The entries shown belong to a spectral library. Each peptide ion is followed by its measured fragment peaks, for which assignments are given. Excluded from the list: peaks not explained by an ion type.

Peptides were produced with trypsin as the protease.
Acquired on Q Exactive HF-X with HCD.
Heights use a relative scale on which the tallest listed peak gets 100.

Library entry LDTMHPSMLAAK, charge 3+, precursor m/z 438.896
110.0729	80	imm(H)
129.1040	27	y(1)-H2O
130.0880	16	y(1)-NH3
147.1146	29	y(1)
201.1256	100	a(2)
218.1524	15	y(2)
229.1210	94	b(2)
427.7360	26	y(8)++
601.2974	25	y(11)++
717.4064	85	y(7)
Conf.: confident, 99%